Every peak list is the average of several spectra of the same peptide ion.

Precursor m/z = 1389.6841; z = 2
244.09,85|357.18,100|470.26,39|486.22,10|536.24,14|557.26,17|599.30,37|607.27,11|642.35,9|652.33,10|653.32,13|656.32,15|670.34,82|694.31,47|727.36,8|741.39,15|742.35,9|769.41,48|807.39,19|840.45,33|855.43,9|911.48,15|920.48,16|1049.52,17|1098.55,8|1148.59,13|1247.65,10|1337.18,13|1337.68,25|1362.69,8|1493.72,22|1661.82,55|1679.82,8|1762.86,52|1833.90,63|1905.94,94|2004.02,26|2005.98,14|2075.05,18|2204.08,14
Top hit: DQIIEAVAAM(cam)SVMDVVELISAMEEK
Confidence in the match: 98%
PTMs: carbamidomethylation on M10
Elemental formula: C118H200N28O42S3
Theoretical neutral mass: 2777.3537 Da
Explained intensity: 63%
Backbone bonds with an ion: 19 of 24
Protein match: Large ribosomal subunit protein bL12 (rplL, P0A7K2)
Protein positions: 6-30
Protein's organism: Escherichia coli
Assignments: b2 (244.09) | b3 (357.18) | b4 (470.26) | y4 (536.24) | b5 (599.30) | y5 (607.27) | a6 (642.35) | b6-H2O (652.33) | b6-NH3 (653.32) | b6 (670.34) | y6 (694.31) | b7 (769.41) | y7 (807.39) | b8 (840.45) | b9 (911.48) | y8 (920.48) | y9 (1049.52) | y10 (1148.59) | y11 (1247.65) | y12 (1362.69) | y13 (1493.72) | y15-H2O (1661.82) | y15 (1679.82)

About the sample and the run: The analysed material came from Escherichia coli. The peptide ions were fragmented by HCD.